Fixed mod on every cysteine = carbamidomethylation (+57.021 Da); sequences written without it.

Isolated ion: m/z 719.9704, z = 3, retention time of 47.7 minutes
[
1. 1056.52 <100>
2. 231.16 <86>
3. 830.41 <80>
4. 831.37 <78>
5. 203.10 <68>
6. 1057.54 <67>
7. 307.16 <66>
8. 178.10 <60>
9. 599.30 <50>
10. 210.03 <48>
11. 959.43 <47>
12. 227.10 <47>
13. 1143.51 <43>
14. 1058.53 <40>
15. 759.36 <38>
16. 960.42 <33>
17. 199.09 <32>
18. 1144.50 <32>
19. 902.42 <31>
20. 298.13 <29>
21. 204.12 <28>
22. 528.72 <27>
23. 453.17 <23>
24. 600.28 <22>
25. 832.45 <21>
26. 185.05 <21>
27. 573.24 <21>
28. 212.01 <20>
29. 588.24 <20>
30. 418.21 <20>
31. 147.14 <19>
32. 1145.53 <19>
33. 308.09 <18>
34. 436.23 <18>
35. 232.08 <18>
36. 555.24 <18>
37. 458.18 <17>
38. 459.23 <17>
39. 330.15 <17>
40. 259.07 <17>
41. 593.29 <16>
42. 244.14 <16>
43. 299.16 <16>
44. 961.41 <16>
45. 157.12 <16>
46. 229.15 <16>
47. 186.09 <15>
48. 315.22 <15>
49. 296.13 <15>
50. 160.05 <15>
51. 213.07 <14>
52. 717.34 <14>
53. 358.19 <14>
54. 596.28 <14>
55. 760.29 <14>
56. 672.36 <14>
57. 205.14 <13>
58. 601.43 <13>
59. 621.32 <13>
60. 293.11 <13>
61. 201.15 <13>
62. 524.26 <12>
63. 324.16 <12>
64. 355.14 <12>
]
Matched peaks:
- 147.14: y1
- 307.16: y2
- 436.23: y3
- 599.30: y4
- 759.36: y5
- 830.41: y6
- 959.43: y7
- 1056.52: y8
- 528.72: y8++
- 1143.51: y9
- 231.16: b2
- 330.15: b3
- 588.24: b5
- 717.34: b6
- 902.42: b8
- 418.21: y3-H2O
- 203.10: a2
- 600.28: y4 13C
- 760.29: y5 13C
- 960.42: y7 13C
- 1057.54: y8 13C
- 1144.50: y9 13C
Potential peptides:
#1 TEVEEENALSPEACYECK (99%)
Modifications: only the fixed ones
Molecular formula: C88H136N22O37S2
Monoisotopic mass: 2156.8878 Da
Error: +0.7 ppm
Backbone bonds with an ion: 14 of 17
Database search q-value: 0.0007
Measured neutral mass: 2156.889 Da
Specificity: one end was not made by the enzyme
Order taken from the database: T1-E2, N7-A8

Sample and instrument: The protease here was trypsin. Ion dissociation was performed by HCD. Fragments were measured at unit resolution, so match them within 0.5 m/z.